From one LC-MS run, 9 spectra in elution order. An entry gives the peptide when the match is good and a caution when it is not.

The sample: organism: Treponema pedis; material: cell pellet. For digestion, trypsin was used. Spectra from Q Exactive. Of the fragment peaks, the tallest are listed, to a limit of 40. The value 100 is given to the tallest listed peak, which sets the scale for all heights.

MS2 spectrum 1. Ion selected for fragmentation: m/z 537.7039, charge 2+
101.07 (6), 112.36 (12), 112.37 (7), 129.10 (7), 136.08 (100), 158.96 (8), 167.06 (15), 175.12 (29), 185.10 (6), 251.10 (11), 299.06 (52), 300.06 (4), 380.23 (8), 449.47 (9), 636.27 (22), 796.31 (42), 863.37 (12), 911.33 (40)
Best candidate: YDC[Carbamidomethyl]SQMDR (90%)
What each peak is:
101.07 6 Imm-Q
112.36 12 ?
112.37 7 ?
129.10 7 ?
136.08 100 Imm-Y
158.96 8 ?
167.06 15 ?
175.12 29 y1
185.10 6 ?
251.10 11 a2
299.06 52 ?
300.06 4 ?
380.23 8 ?
449.47 9 ?
636.27 22 y5
796.31 42 y6
863.37 12 ?
911.33 40 y7

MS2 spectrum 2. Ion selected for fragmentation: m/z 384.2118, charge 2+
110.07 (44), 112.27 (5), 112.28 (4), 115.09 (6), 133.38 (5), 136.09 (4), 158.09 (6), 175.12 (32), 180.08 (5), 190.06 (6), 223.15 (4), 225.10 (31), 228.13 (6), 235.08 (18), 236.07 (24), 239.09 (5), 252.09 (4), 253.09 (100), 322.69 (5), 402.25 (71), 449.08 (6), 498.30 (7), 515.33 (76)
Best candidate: DHIGGIR (70%)
What each peak is:
110.07 44 Imm-H
112.27 5 ?
112.28 4 ?
115.09 6 ?
133.38 5 ?
136.09 4 ?
158.09 6 y1-NH3
175.12 32 y1
180.08 5 ?
190.06 6 ?
223.15 4 ?
225.10 31 a2
228.13 6 int IGG
235.08 18 b2-H2O
236.07 24 ?
239.09 5 ?
252.09 4 ?
253.09 100 b2
322.69 5 ?
402.25 71 y4
449.08 6 ?
498.30 7 y5-NH3
515.33 76 y5

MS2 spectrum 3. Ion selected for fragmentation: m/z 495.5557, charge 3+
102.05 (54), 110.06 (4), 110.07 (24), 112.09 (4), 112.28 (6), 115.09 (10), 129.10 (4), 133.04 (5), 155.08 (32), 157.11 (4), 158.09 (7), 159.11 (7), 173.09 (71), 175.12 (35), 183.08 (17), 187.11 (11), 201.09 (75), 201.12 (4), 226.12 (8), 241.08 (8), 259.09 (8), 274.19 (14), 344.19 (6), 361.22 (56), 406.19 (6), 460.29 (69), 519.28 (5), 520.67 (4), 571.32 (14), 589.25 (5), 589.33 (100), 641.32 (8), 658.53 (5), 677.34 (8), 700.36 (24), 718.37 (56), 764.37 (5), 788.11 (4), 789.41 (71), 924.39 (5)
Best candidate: GAHGTHC[Carbamidomethyl]SGTIC[Carbamidomethyl]AR (90%)
What each peak is:
102.05 54 ?
110.06 4 ?
110.07 24 Imm-H
112.09 4 Imm-R-NH3
112.28 6 ?
115.09 10 ?
129.10 4 ?
133.04 5 Imm-C(cam)
155.08 32 ?
157.11 4 y1-H2O
158.09 7 y1-NH3
159.11 7 ?
173.09 71 ?
175.12 35 y1
183.08 17 ?
187.11 11 ?
201.09 75 ?
201.12 4 ?
226.12 8 ?
241.08 8 ?
259.09 8 ?
274.19 14 ?
344.19 6 ?
361.22 56 ?
406.19 6 y3
460.29 69 ?
519.28 5 y4
520.67 4 ?
571.32 14 ?
589.25 5 ?
589.33 100 ?
641.32 8 ?
658.53 5 ?
677.34 8 y6
700.36 24 ?
718.37 56 ?
764.37 5 y7
788.11 4 ?
789.41 71 ?
924.39 5 y8
Probably co-isolated: EAAEEVSVR/2 at m/z 495.25, with b2 201.09, y2 274.19, y3 361.22, y4 460.29, y5 589.33, y6 718.37, y7 789.41

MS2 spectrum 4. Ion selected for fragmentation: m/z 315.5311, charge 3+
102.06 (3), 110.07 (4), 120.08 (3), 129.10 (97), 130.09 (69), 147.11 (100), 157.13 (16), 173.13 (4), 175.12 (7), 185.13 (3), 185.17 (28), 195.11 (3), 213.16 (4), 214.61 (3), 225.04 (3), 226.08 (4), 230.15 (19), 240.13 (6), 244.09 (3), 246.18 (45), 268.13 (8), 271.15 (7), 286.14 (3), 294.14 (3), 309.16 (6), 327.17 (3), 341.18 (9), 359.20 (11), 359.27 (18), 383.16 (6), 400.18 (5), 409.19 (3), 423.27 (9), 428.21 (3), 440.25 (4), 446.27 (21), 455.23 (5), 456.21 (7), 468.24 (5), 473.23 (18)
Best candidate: TKENILVK (95%)
What each peak is:
102.06 3 Imm-E
110.07 4 ?
120.08 3 ?
129.10 97 y1-H2O
130.09 69 y1-NH3
147.11 100 y1
157.13 16 ?
173.13 4 ?
175.12 7 ?
185.13 3 ?
185.17 28 int LV-CO
195.11 3 ?
213.16 4 int LV
214.61 3 ?
225.04 3 ?
226.08 4 int EN-H2O
230.15 19 b2
240.13 6 ?
244.09 3 int EN
246.18 45 y2
268.13 8 ?
271.15 7 ?
286.14 3 ?
294.14 3 ?
309.16 6 ?
327.17 3 ?
341.18 9 b3-H2O
359.20 11 b3
359.27 18 y3
383.16 6 ?
400.18 5 ?
409.19 3 ?
423.27 9 ?
428.21 3 ?
440.25 4 ?
446.27 21 ?
455.23 5 b4-H2O
456.21 7 b4-NH3
468.24 5 ?
473.23 18 b4

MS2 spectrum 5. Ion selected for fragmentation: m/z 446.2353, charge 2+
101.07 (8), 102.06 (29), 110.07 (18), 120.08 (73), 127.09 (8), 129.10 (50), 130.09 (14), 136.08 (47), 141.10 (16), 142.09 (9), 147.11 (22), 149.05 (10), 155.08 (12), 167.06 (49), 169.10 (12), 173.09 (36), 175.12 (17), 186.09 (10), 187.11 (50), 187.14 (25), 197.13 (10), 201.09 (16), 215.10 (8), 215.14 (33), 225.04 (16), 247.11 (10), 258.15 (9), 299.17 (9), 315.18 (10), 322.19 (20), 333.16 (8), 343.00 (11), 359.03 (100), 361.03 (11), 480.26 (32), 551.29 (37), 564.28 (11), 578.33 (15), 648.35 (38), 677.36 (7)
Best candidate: DVLSAMQK (60%)
What each peak is:
101.07 8 Imm-Q
102.06 29 ?
110.07 18 ?
120.08 73 ?
127.09 8 ?
129.10 50 y1-H2O
130.09 14 y1-NH3
136.08 47 ?
141.10 16 ?
142.09 9 ?
147.11 22 y1
149.05 10 ?
155.08 12 ?
167.06 49 ?
169.10 12 ?
173.09 36 ?
175.12 17 ?
186.09 10 ?
187.11 50 a2
187.14 25 ?
197.13 10 ?
201.09 16 ?
215.10 8 b2
215.14 33 ?
225.04 16 ?
247.11 10 ?
258.15 9 y2-NH3
299.17 9 ?
315.18 10 ?
322.19 20 ?
333.16 8 ?
343.00 11 ?
359.03 100 ?
361.03 11 ?
480.26 32 ?
551.29 37 ?
564.28 11 y5
578.33 15 ?
648.35 38 ?
677.36 7 y6

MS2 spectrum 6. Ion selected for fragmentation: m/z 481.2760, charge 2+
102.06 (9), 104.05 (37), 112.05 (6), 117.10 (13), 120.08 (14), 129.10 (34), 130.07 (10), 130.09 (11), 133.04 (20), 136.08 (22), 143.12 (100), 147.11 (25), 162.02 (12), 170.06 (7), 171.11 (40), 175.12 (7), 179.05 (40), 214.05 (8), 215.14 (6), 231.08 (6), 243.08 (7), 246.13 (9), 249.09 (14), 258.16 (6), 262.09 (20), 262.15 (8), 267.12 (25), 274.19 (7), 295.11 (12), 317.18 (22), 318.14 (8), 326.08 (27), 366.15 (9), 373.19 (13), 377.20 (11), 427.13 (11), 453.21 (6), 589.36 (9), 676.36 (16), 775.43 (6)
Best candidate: VC[Carbamidomethyl]LVLTEK (40%)
What each peak is:
102.06 9 Imm-E
104.05 37 ?
112.05 6 ?
117.10 13 ?
120.08 14 ?
129.10 34 y1-H2O
130.07 10 ?
130.09 11 y1-NH3
133.04 20 Imm-C(cam)
136.08 22 ?
143.12 100 ?
147.11 25 y1
162.02 12 ?
170.06 7 ?
171.11 40 ?
175.12 7 ?
179.05 40 ?
214.05 8 ?
215.14 6 ?
231.08 6 ?
243.08 7 ?
246.13 9 ?
249.09 14 ?
258.16 6 ?
262.09 20 ?
262.15 8 ?
267.12 25 ?
274.19 7 ?
295.11 12 ?
317.18 22 ?
318.14 8 ?
326.08 27 ?
366.15 9 ?
373.19 13 b3
377.20 11 y3
427.13 11 ?
453.21 6 ?
589.36 9 y5
676.36 16 ?
775.43 6 ?

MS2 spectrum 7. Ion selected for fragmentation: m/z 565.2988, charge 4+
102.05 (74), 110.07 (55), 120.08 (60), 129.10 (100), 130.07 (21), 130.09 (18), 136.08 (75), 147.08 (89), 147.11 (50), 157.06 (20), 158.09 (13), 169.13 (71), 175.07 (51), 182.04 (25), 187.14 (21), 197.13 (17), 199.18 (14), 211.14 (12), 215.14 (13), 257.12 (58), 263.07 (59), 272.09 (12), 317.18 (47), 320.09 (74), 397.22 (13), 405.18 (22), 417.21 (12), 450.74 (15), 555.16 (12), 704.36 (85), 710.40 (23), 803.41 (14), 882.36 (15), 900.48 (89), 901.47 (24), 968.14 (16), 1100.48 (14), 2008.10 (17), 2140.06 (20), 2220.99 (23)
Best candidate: SSDGLTIHGYLTLPVGKENEK (90%)
What each peak is:
102.05 74 Imm-E
110.07 55 Imm-H
120.08 60 ?
129.10 100 y1-H2O
130.07 21 ?
130.09 18 y1-NH3
136.08 75 Imm-Y
147.08 89 a2
147.11 50 y1
157.06 20 b2-H2O
158.09 13 ?
169.13 71 ?
175.07 51 b2
182.04 25 ?
187.14 21 ?
197.13 17 ?
199.18 14 ?
211.14 12 ?
215.14 13 ?
257.12 58 ?
263.07 59 ?
272.09 12 b3-H2O
317.18 47 ?
320.09 74 ?
397.22 13 ?
405.18 22 ?
417.21 12 ?
450.74 15 y8²⁺
555.16 12 ?
704.36 85 y6
710.40 23 ?
803.41 14 ?
882.36 15 ?
900.48 89 y8
901.47 24 ?
968.14 16 ?
1100.48 14 ?
2008.10 17 ?
2140.06 20 ?
2220.99 23 ?

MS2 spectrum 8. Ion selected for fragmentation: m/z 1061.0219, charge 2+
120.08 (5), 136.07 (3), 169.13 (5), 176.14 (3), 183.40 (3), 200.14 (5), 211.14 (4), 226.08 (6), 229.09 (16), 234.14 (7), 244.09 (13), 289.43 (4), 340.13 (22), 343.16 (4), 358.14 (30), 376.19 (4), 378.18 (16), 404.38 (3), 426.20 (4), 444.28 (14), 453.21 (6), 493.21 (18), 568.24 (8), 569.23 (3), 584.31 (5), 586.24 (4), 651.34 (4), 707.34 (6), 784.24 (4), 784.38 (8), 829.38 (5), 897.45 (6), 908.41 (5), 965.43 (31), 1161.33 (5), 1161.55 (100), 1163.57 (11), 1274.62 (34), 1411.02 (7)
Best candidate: unidentified
A peptide near this m/z would explain some peaks: ENNLDFILPVGGGSTIDC[Carbamidomethyl]AK/2 at m/z 1060.52, with b2 244.09, b3 358.14, y3 378.18, y4 493.21, y6 707.34, y9 908.41, y12 1161.55

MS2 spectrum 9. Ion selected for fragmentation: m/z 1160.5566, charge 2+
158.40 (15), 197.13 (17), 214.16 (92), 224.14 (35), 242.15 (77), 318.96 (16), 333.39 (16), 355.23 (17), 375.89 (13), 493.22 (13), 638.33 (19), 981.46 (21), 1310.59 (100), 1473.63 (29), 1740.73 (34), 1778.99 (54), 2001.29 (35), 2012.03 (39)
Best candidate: unknown